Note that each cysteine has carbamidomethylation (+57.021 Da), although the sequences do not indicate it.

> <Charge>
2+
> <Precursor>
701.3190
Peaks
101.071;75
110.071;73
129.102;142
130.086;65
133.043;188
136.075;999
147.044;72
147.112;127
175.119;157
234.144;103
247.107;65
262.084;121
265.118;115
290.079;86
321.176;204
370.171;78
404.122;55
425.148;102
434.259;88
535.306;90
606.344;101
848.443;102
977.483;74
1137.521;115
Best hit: YTCSATNLAGESK, 0.85; else anything else, 0.15
Calculated monoisotopic mass: 1400.6242 Da | Intensity explained: 65% | Source protein: Hemicentin 2 (Hmcn2, A0A8I5ZQ55) | Residues: 1867-1879 | Species: Rattus norvegicus | Measured neutral mass: 1400.623 Da | Order taken from the database: Y1-T2, S4-E11
Assignments: y1 +K = 147.112, y2 +S = 234.144, y10 = 977.483, y11 +C = 1137.521, b2 +YT = 265.118, b3 +C = 425.148, y1-H2O = 129.102, y1-NH3 = 130.086, b2-H2O = 247.107, internal TC = 262.084, immonium C(cam) = 133.043, immonium Y = 136.075

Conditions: Source species: Rattus norvegicus. The sample: method: nanoLC-MS/MS, data-dependent acquisition, label-free. The peptides come from proteins digested with trypsin.